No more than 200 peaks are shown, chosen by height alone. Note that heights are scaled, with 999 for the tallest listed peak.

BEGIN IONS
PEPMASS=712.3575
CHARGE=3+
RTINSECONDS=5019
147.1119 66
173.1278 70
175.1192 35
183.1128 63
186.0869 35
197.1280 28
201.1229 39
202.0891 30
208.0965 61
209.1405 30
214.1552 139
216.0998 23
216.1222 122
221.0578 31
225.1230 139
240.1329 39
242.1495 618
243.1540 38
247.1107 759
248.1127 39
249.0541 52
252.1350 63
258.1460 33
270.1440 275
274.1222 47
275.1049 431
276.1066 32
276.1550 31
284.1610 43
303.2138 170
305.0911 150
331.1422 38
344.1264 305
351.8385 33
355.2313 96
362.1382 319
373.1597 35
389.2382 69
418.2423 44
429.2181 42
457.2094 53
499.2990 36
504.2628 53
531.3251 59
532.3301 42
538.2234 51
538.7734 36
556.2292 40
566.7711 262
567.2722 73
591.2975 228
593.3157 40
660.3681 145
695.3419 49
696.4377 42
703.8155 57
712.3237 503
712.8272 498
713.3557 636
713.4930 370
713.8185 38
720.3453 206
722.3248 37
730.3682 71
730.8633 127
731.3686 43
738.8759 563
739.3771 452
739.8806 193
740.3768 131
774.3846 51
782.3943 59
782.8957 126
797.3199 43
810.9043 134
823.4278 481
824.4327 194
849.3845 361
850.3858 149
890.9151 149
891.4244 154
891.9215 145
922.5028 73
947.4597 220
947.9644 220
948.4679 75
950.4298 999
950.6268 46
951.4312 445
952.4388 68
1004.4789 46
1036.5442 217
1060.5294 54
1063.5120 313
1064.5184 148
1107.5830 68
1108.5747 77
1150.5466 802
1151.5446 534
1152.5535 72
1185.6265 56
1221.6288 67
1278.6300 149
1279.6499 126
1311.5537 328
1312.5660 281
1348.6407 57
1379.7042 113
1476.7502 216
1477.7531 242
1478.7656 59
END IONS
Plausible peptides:
1) IQLC[Carbamidomethyl]GSPTGNANVYEIDRK | 0.99
Formula: C90H147N27O31S; Protein's organism: Bdellovibrio bacteriovorus; Observed mass: 2134.051 Da; Stretches of unproven order: I1-Q2
Fragment assignments: y(1) at 147.11, a(2) at 214.16, b(2)-NH3 at 225.12, b(2) at 242.15, b(2) iso1 at 243.15, y(2) at 303.21, int(C[Carbamidomethyl]GS) at 305.09, int(LC[Carbamidomethyl]G) at 331.14, b(3) at 355.23, y(3) at 418.24, y(4) at 531.33, y(4) iso1 at 532.33, y(5) at 660.37, y(13)-NH3^2 at 730.37, y(13)^2 at 738.88, y(13)^2 iso1 at 739.38, y(13)^2 iso2 at 739.88, y(13)^2 iso3 at 740.38, y(14)^2 at 782.39, y(15)^2 at 810.90, y(6) at 823.43, y(6) iso1 at 824.43, y(16)^2 at 890.92, y(16)^2 iso1 at 891.42, y(16)^2 iso2 at 891.92, y(7) at 922.50, y(17)^2 at 947.46, y(17)^2 iso1 at 947.96, y(17)^2 iso2 at 948.47, y(8) at 1036.54, y(9) at 1107.58, y(10) at 1221.63, y(11) at 1278.63, y(12) at 1379.70, y(13) at 1476.75, y(13) iso1 at 1477.75, y(13) iso2 at 1478.77

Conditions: Sample details: organism: Bdellovibrio bacteriovorus; material: cells; extract: whole cell extract; method: Q Exactive, HCD, 120 min gradient. Proteolytic enzyme: trypsin. Acquired with HCD fragmentation.